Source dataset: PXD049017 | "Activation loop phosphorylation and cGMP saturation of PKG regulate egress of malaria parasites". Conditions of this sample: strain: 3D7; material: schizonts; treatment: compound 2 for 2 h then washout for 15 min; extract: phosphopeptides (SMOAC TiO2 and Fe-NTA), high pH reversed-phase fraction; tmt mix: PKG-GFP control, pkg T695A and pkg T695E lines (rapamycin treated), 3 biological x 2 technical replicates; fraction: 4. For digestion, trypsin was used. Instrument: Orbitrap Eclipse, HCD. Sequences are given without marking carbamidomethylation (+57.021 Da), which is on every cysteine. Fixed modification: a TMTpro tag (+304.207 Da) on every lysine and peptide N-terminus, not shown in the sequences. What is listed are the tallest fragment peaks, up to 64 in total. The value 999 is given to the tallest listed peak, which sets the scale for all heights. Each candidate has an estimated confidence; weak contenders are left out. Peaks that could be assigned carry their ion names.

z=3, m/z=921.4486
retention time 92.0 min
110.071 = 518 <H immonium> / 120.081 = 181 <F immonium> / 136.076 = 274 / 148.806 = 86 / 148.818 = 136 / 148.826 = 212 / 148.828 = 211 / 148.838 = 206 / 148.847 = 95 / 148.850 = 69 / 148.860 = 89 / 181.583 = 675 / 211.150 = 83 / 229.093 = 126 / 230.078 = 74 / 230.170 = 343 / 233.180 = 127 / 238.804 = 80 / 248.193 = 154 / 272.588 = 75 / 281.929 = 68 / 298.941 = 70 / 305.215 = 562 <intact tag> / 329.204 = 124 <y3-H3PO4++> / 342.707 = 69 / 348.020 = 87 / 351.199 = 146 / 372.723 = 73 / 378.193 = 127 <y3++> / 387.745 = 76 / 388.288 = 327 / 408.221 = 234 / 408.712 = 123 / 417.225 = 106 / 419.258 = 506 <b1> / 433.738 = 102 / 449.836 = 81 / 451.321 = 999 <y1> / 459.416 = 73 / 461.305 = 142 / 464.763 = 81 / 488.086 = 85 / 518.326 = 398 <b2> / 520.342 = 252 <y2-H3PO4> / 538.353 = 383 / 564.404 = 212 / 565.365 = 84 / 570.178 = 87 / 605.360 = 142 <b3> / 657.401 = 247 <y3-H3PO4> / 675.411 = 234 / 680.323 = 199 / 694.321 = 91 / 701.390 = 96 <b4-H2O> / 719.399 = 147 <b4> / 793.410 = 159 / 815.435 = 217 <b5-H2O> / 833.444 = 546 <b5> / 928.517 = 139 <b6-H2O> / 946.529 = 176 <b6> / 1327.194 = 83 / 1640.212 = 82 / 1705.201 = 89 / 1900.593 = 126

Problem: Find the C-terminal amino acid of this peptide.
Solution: Lysine (K).

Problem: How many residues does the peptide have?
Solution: Length: 18 residues.

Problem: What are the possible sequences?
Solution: NVSNNIFDLENNDDVHS[Phospho]K [very high]

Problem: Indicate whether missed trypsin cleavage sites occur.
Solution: Zero.